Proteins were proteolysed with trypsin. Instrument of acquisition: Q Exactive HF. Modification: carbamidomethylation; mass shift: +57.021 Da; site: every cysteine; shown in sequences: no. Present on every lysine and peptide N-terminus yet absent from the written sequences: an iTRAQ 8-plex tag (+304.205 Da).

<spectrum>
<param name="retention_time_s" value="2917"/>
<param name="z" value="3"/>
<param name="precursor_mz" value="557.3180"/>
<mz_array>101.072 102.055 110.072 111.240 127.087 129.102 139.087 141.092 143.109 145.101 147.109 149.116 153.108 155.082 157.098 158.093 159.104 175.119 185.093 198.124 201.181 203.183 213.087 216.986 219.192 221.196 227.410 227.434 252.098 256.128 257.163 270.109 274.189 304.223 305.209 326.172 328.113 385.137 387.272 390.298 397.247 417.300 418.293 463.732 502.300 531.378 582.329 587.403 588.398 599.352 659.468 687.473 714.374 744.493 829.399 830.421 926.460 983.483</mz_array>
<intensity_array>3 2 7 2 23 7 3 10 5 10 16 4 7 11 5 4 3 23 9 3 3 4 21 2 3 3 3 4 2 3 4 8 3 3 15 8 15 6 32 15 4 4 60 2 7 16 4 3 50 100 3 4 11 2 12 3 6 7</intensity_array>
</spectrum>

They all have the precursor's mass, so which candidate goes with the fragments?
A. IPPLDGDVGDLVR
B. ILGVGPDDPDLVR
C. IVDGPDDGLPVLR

ILGVGPDDPDLVR, labeled B.

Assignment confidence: very strong
Annotated peaks: y5+ at 599.352; b1+ at 418.293; b3+ at 588.398; y3+ at 387.272; y1+ at 175.119; internal-GP-CO at 127.087; internal-PD at 213.087; b2+ at 531.378; internal-PDD at 328.113; a1+ at 390.298; y7+ at 829.399; internal-GP at 155.082; y6+ at 714.374; internal-PD-CO at 185.093; internal-GPD at 270.109; internal-PDL at 326.172; y4+ at 502.300; y9+ at 983.483; internal-GV-CO at 129.102; y8+ at 926.460; internal-GPDD at 385.137; internal-GV at 157.098; y1-NH3+ at 158.093; y2-NH3+ at 257.163; y5-NH3+ at 582.329; b4+ at 687.473; y2+ at 274.189; b5+ at 744.493; y8++ at 463.732